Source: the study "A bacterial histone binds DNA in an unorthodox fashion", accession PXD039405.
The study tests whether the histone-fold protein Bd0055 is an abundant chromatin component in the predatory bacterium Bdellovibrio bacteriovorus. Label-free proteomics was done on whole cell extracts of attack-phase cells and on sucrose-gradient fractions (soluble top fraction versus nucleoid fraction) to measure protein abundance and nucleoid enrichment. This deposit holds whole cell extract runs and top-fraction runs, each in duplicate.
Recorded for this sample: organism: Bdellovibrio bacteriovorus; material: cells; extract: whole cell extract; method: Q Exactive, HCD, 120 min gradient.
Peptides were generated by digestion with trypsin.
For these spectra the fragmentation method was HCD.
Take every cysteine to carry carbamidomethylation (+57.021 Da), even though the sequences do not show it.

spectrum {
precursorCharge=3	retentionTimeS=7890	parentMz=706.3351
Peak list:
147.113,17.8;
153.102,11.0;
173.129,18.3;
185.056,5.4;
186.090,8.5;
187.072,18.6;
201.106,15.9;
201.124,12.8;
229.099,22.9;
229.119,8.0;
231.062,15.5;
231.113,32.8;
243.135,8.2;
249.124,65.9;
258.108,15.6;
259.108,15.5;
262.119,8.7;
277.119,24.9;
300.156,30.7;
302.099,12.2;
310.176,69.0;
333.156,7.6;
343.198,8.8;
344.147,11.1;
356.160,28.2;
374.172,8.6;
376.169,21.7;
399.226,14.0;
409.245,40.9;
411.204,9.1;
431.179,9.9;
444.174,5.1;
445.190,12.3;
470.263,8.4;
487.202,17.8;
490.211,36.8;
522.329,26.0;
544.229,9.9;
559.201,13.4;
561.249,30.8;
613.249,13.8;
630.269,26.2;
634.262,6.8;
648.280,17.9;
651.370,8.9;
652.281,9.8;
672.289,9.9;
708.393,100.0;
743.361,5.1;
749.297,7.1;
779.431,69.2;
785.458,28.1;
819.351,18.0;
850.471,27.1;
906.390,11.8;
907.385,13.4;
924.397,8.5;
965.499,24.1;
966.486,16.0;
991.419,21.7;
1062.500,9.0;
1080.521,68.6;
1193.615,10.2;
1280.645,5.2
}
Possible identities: {"EFPMFNASIDDAAGELVYK": "50%", "EFPMFNASIDDAAGEIVYK": "50%"}
The I/L forms fit the peaks equally well.
Precursor neutral mass: 2115.983 Da
Labelled peaks, assuming the first: y1 (147.113), y2 (310.176), y3 (409.245), y4 (522.329), y5 (651.370), y6 (708.393), y7 (779.431), y8 (850.471), y9 (965.499), y10 (1080.521), y11 (1193.615), y12 (1280.645), b2 (277.119), b3 (374.172), b5 (652.281), b8 (924.397), b2-18 (259.108), b3-18 (356.160), b4-18 (487.202), b6-17 (749.297), b7-18 (819.351), b8-18 (906.390), a2 (249.124), int SI-28 (173.129), int DA (187.072), int PM-28 (201.106), int SI (201.124), int PM (229.099), int ID (229.119), int DD (231.062), int EL (243.135), int DAA (258.108), int FN (262.119), int GEL (300.156), int DDA (302.099), int FNA (333.156), int IDD (344.147), int FPM (376.169), int GELV (399.226), int SIDD (431.179), int PMFN (490.211), int PMFNA (561.249), int PMFNAS (648.280)